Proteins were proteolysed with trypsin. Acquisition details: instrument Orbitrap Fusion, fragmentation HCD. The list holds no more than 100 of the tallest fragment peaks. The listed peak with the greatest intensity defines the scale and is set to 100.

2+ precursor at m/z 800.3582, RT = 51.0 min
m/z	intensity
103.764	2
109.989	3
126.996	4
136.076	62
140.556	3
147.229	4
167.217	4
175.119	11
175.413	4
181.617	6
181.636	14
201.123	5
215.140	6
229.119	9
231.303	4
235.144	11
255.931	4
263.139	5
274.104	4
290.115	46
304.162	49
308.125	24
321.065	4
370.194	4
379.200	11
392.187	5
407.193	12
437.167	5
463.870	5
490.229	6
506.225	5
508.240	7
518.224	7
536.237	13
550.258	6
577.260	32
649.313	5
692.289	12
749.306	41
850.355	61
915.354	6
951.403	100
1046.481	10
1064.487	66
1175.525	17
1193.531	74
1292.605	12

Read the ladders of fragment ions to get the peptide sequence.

Since the precursor at m/z 800.3582 has charge 2+, its neutral mass is 1598.702 Da.

In the y series, reading runs from the C-terminus and begins at water plus a proton (19.018):
y1 175.119: +156.101 = R
y2 304.162: +129.043 = E
y4 506.225: +202.063 = a gap that could be A + M, or C + V, or D + S
y5 577.260: +71.035 = A
y6 692.289: +115.029 = D
y7 749.306: +57.017 = G
y8 850.355: +101.049 = T
y9 951.403: +101.048 = T
y10 1064.487: +113.084 = L/I
y11 1193.531: +129.044 = E
y12 1292.605: +99.074 = V
What is left from the last y ion to MH+: 307.10 = an open gap

We read the b series from the N-terminus, starting from a proton (1.007):
b ion 308.125: +307.118 = an open gap
b ion 407.193: +99.068 = V
b ion 536.237: +129.044 = E

These singly charged ions give only part of the sequence: [307.118 Da]VELTTGDA[202.063 Da]ER. Read L as L or I.

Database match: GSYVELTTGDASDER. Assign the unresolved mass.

The gap of 307.118 is GSY, calculated 307.117.
The gap of 202.063 is SD, calculated 202.059.
Peptide mass: 1598.706 Da (calculated).

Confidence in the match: very high, 99%
Annotation:
m/z 136.08: imm Y
m/z 175.12: y1
m/z 201.12: int. VE-CO
m/z 215.14: int. LT
m/z 229.12: int. VE
m/z 235.14: int. YV-CO
m/z 263.14: int. YV
m/z 274.10: int. TGD
m/z 290.12: b3-H2O
m/z 304.16: y2
m/z 308.13: b3
m/z 379.20: a4
m/z 407.19: b4
m/z 506.23: y4
m/z 508.24: a5
m/z 518.22: b5-H2O
m/z 536.24: b5
m/z 577.26: y5
m/z 692.29: y6
m/z 749.31: y7
m/z 850.36: y8
m/z 951.40: y9
m/z 1046.48: y10-H2O
m/z 1064.49: y10
m/z 1175.53: y11-H2O
m/z 1193.53: y11
m/z 1292.61: y12